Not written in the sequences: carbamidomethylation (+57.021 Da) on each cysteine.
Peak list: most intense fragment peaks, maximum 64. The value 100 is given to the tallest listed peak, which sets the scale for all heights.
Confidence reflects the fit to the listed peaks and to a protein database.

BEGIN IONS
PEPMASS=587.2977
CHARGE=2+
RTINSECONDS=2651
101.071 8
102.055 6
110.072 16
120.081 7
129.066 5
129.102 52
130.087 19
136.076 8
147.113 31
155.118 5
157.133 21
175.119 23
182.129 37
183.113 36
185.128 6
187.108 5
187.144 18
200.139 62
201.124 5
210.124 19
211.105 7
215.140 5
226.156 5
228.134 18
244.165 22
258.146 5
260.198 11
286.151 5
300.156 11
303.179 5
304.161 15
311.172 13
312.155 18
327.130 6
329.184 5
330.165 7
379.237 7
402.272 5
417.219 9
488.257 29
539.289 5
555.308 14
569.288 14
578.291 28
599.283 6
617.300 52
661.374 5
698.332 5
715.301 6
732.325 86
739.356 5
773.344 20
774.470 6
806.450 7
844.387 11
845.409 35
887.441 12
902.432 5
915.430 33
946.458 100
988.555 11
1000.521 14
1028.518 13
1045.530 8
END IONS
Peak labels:
  946.458 y8
  732.325 y6
  200.139 a2
  617.300 y5
  183.113 int VT-18
  845.409 y7
  488.257 y4
  578.291 precursor-18^2+
  175.119 y1
  210.124 b2-18
  228.134 b2
  312.155 b3-17
  187.144 int TL-28
  311.172 b3-18
  417.219 y3
  101.071 a1
  1045.530 y9
  330.165 int TLD
  211.105 b2-17
  599.283 y5-18
  715.301 y6-17
  102.055 E immonium
  329.184 b3
  539.289 b5-18
  739.356 b7-18
  286.151 y2-17
  215.140 int TL
  201.124 int VT
  303.179 y2
Peptide candidates:
#1 QVTLDEANQR - high
Formula: C47H80N16O19
Theoretical neutral mass: 1172.5786 Da
Protein: small monomeric GTPase (DPMN_059928, A0A9D4C4B5)
Residues: 135-144
Residues the ladder does not order: none

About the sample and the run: The sample derives from Dreissena rostriformis bugensis. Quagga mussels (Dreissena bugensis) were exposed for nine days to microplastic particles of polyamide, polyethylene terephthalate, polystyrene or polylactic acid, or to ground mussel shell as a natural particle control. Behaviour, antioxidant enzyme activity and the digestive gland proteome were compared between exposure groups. Recorded for this sample: material: digestive gland. Digestion of the proteins employed trypsin. Spectrometer: Q Exactive HF-X.